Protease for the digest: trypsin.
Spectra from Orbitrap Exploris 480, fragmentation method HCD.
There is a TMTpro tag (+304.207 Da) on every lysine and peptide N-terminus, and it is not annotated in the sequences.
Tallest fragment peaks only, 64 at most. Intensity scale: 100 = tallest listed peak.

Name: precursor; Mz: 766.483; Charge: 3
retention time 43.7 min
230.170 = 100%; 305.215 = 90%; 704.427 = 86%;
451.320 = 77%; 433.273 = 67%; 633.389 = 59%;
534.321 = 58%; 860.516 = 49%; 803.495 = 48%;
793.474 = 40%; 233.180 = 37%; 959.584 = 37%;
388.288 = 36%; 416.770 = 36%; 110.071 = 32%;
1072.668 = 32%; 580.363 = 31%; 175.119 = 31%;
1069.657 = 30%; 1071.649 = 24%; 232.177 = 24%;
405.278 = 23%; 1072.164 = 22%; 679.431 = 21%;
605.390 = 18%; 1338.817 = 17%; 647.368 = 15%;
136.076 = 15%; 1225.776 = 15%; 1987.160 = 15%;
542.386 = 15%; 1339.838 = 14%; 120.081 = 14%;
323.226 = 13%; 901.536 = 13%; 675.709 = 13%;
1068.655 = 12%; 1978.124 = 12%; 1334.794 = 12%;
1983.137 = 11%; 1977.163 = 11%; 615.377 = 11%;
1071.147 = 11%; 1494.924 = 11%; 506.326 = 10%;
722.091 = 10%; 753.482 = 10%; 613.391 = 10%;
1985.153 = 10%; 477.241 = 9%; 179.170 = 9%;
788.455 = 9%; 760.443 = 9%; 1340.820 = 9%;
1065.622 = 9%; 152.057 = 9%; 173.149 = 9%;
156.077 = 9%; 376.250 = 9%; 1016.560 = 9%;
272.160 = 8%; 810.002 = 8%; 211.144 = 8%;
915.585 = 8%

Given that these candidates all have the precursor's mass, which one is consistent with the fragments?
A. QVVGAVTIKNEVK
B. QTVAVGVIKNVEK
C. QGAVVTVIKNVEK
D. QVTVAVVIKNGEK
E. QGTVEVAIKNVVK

Answer: B
Tally of matched b and y ions: 9 for A, 14 for B, 11 for C, 6 for D and 2 for E.

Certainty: confident
Ion assignments:
272.160  TVA internal
305.215  whole tag
405.278  a1
433.273  b1
451.320  y1
506.326  a2
534.321  b2
580.363  y2
605.390  a3
613.391  y5 2+
615.377  b3-H2O
633.389  b3
679.431  y3
704.427  b4
793.474  y4
803.495  b5
860.516  b6
959.584  b7
1072.668  b8
1225.776  y5